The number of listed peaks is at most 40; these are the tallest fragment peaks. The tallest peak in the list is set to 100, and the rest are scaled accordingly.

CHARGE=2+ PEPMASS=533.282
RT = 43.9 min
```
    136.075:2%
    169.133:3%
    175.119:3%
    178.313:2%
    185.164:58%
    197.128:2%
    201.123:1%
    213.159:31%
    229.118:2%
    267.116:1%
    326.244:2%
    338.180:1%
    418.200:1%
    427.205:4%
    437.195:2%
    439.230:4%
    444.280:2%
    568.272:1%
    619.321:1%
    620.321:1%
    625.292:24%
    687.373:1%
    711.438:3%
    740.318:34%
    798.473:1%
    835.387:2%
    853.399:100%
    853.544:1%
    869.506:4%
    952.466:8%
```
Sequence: LVLDGETYR [very strong, 99%]
Mods: none; Share of listed intensity explained: 92%; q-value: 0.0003
Peak assignments:
```
    136.075:2% [imm Y]
    169.133:3% [?]
    175.119:3% [y1]
    178.313:2% [?]
    185.164:58% [a2]
    197.128:2% [?]
    201.123:1% [internal-LD-CO]
    213.159:31% [b2]
    229.118:2% [internal-LD]
    267.116:1% [?]
    326.244:2% [b3]
    338.180:1% [y2]
    418.200:1% [y7-H2O^2+]
    427.205:4% [y7^2+]
    437.195:2% [?]
    439.230:4% [y3]
    444.280:2% [?]
    568.272:1% [y4]
    619.321:1% [?]
    620.321:1% [?]
    625.292:24% [y5]
    687.373:1% [?]
    711.438:3% [?]
    740.318:34% [y6]
    798.473:1% [?]
    835.387:2% [y7-H2O]
    853.399:100% [y7]
    853.544:1% [?]
    869.506:4% [?]
    952.466:8% [y8]
```

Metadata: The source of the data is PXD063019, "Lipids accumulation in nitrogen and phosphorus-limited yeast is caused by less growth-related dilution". The study covers Yarrowia lipolytica and Rhodotorula toruloides. Experimental condition: strain: IFO0880; material: cells; method: label-free data-dependent acquisition, Orbitrap Fusion Lumos. Proteolysis was carried out with trypsin. The fragmentation method was HCD.